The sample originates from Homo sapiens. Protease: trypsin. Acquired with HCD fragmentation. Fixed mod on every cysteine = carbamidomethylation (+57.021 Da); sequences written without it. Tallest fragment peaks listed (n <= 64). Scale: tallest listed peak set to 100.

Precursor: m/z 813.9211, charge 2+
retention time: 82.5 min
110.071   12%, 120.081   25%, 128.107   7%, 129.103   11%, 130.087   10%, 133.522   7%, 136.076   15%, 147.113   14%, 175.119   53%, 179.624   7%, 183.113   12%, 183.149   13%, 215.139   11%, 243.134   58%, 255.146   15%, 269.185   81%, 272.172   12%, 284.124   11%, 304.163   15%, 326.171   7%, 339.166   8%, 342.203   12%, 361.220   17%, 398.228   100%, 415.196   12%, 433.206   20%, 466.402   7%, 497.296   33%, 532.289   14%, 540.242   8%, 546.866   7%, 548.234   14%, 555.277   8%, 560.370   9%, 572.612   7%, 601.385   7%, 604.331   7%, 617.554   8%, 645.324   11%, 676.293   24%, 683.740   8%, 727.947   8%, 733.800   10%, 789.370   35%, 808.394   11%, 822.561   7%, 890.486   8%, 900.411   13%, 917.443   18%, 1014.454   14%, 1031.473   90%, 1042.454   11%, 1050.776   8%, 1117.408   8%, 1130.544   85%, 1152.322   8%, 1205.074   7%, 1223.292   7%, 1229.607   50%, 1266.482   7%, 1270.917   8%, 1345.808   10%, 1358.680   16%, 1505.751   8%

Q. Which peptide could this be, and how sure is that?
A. [+42.0106]-ILEVVNQIQDEER
Estimated probability: 99%
Competing matches: none

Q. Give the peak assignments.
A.
ion	m/z
y1+	175.119
y2+	304.163
y3+	433.206
y4+	548.234
y5+	676.293
y6+	789.370
y7+	917.443
y8+	1031.473
y9+	1130.544
y10+	1229.607
y11+	1358.680
b2+	269.185
b3+	398.228
b4+	497.296
y3-H2O+	415.196
y7-NH3+	900.411
y8-NH3+	1014.454
a1+	128.107
LE-CO internal	215.139
LE internal	243.134
LEV internal	342.203